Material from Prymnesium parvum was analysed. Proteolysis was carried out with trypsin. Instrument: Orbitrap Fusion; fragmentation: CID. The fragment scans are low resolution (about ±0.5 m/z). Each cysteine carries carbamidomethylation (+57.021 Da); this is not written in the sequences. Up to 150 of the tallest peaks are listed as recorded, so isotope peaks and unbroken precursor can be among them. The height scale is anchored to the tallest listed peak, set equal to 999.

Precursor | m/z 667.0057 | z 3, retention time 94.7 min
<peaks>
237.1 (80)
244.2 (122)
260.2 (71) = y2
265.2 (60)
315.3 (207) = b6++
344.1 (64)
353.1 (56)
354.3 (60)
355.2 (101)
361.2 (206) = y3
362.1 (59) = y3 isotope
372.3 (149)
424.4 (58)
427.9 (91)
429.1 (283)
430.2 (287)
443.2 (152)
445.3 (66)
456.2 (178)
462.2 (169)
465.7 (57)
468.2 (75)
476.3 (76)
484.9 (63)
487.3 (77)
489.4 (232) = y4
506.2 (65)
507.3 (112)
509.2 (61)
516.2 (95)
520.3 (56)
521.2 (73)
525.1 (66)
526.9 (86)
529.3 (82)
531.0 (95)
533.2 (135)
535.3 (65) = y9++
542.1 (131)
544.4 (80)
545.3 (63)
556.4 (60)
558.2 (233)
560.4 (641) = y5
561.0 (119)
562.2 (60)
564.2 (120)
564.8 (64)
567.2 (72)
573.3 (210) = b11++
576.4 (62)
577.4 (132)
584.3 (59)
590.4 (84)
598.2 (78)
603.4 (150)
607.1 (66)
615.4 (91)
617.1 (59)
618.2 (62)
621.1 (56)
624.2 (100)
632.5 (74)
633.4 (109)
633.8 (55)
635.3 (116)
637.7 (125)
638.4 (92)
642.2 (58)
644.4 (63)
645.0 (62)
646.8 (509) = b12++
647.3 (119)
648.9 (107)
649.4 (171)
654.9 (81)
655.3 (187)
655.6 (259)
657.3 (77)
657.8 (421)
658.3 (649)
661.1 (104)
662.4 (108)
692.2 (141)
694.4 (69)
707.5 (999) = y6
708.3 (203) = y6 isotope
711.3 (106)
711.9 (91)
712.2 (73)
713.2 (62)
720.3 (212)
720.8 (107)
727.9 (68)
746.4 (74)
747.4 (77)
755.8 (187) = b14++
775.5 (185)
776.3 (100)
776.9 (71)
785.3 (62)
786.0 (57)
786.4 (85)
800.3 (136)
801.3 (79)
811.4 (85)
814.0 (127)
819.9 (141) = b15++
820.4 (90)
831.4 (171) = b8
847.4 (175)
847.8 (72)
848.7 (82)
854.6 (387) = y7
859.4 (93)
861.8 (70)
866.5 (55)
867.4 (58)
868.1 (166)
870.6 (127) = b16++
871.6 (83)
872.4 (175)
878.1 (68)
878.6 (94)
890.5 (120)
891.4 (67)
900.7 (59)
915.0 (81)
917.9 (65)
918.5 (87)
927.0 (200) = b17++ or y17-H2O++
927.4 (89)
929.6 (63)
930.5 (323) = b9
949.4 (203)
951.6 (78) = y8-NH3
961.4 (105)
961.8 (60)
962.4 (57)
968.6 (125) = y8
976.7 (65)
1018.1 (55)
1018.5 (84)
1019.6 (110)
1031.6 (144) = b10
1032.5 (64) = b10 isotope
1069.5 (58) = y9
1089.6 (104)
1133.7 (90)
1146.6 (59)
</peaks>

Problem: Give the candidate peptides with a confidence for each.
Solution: KGDLQSSDVTNFFAQTIK
Reliability: very strong, 99%
Close rivals: -

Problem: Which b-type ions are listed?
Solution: b6, b8, b9, b10, b11, b12, b14, b15 and b16.

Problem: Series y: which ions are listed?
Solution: y2, y3, y4, y5, y6, y7, y8 and y9.

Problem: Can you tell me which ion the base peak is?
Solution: m/z 707.5 corresponds to y6, i.e. the last 6 residues (FAQTIK), charge 1+.

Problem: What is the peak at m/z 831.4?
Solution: m/z 831.4 is labelled b8, which refers to the first 8 residues (KGDLQSSD), charge 1+.